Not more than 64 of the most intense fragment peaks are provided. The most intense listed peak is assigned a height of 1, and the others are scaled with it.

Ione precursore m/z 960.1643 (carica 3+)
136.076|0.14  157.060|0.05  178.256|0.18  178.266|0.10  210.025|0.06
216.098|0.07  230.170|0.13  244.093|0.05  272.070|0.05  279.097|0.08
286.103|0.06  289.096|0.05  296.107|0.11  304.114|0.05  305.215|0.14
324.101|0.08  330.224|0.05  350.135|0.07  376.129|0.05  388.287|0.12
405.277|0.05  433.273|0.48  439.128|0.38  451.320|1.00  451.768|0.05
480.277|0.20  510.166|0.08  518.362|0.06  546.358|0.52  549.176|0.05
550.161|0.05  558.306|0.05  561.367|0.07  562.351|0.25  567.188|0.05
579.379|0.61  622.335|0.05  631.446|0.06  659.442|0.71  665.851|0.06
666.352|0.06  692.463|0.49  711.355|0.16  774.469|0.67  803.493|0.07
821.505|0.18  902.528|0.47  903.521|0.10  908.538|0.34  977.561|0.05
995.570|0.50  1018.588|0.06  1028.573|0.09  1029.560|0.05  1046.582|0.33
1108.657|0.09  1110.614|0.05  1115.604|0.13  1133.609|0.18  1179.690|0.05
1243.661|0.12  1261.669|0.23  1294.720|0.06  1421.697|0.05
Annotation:
y1 +K[TMTpro]: 451.320
y2 +Q: 579.379
y3 +L: 692.463
y4 +E: 821.505
y5 +S: 908.538
y6 +S: 995.570
y7 +L: 1108.657
y8 +A: 1179.690
y9 +D: 1294.720
b1 +[TMTpro]-Q: 433.273
b2 +L: 546.358
b3 +L: 659.442
b4 +D: 774.469
b5 +Q: 902.528
b7 +GS: 1046.582
b8 +S: 1133.609
b9 +Q: 1261.669
b10 +C[Carbamidomethyl]: 1421.697
y2-H2O: 561.367
y2-NH3: 562.351
y4-H2O: 803.493
y6-H2O: 977.561
b7-H2O: 1028.573
b7-NH3: 1029.560
b8-H2O: 1115.604
b9-H2O: 1243.661
a1: 405.277
a2: 518.362
a3: 631.446
a7: 1018.588
SQ internal: 216.098
DQ internal: 244.093
YD internal: 279.097
SSE-H2O internal: 286.103
QC[Carbamidomethyl] internal: 289.096
C[Carbamidomethyl]Y-CO internal: 296.107
SSE internal: 304.114
C[Carbamidomethyl]Y internal: 324.101
YDA internal: 350.135
SQC[Carbamidomethyl] internal: 376.129
C[Carbamidomethyl]YD internal: 439.128
C[Carbamidomethyl]YDA internal: 510.166
QC[Carbamidomethyl]YD internal: 567.188
immonium Y: 136.076
tag ion: 305.215
Peptide: [TMTpro]-QLLDQGSSQC[Carbamidomethyl]YDALSSELQK[TMTpro] - 0.99
Modified residues: a TMTpro tag on the N-terminus, carbamidomethylation on C10 and a TMTpro tag on K20 | Formula: C110[13C]14H202N28[15N]4O43S | Calculated mass: 2877.4675 Da | Precursor mass error: +1.2 ppm | Bonds covered: 18 of 19 | Source protein: Dihydroxyacetone phosphate acyltransferase (Gnpat, P98192) | Protein positions: 608-627 | Observed mass: 2877.471 Da

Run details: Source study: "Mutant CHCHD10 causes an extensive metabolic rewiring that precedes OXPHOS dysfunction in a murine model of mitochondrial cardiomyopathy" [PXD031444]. Species of origin: Mus musculus. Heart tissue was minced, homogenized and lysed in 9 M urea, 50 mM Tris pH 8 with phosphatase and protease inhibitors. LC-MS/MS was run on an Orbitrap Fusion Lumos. Experimental condition: material: heart. Digestion: trypsin. Fragment spectra were generated by HCD and measured on Orbitrap Fusion Lumos.